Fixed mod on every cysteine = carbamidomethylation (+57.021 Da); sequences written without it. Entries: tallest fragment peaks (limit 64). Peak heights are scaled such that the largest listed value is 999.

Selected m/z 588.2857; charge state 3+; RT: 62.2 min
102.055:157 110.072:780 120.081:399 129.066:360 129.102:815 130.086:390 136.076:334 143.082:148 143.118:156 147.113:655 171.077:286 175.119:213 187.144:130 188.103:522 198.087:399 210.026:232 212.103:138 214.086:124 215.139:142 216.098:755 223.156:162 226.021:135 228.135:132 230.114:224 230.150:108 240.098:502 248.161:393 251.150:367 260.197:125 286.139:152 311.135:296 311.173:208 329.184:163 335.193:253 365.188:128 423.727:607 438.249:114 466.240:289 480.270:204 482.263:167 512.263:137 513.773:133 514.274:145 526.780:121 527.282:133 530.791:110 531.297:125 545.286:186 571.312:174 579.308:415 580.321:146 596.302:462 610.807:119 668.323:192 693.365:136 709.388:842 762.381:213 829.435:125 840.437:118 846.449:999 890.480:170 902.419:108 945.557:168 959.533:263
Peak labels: 102.06 is a1; 129.10 is y1-H2O; 130.09 is y1-NH3; 147.11 is y1; 230.11 is a2; 240.10 is b2-H2O; 260.20 is y2; 311.14 is b3-H2O; 545.29 is y9++; 610.81 is y10++; 668.32 is y11++; 762.38 is y6; 890.48 is y7
Best match: EQAVDMAQKECVNLK (very high)
Modifications: only the fixed ones | Formula: C72H123N21O26S2 | Theoretical neutral mass: 1761.8390 Da | Mass error: -2.1 ppm | Backbone bonds with an ion: 7 of 14 | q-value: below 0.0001 | From protein: Uncharacterized protein (DPMN_088340, A0A9D4QX75) | Observed mass: 1761.835 Da | Order not shown by the fragments: E1-V4, A7-Q8, E10-N13

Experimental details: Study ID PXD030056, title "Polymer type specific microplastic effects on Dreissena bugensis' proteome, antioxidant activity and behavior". The biological source of the sample is Dreissena rostriformis bugensis. Recorded for this sample: material: digestive gland. Enzyme used for proteolysis: trypsin. Acquisition was done on Q Exactive HF-X.